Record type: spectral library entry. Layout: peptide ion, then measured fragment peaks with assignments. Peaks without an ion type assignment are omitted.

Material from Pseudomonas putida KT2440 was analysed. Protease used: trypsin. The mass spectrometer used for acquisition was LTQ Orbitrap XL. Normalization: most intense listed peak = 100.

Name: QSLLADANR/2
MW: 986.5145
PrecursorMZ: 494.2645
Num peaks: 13
84.0449 3 Q-NH3 immonium
86.0968 100 L/I immonium
101.0713 10 a1
175.1191 7 y1
198.0865 6 b2-H2O
216.0978 3 b2
329.1797 1 b3
360.1986 13 y3
475.2245 15 y4
485.2596 33 p-H2O(2+)
546.2609 35 y5
659.3466 15 y6
772.4244 10 y7
Chance of being right: 99%

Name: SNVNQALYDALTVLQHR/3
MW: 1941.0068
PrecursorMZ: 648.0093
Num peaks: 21
136.0756 10 Y immonium
175.1190 10 y1
185.0550 10 b2-NH3
202.0820 100 b2
243.1084 19 int. NQ
301.1499 9 b3
312.1772 10 y2
314.1456 18 int. NQA
440.2372 16 y3
553.3204 36 y4
608.3234 10 y10(2+)
652.3895 20 y5
664.8632 5 y11(2+)
700.3856 8 y12(2+)
753.4342 55 y6
866.5185 21 y7
937.5506 15 y8
1052.5837 29 y9
1215.6494 34 y10
1328.7347 11 y11
1399.7616 5 y12
Chance of being right: 99%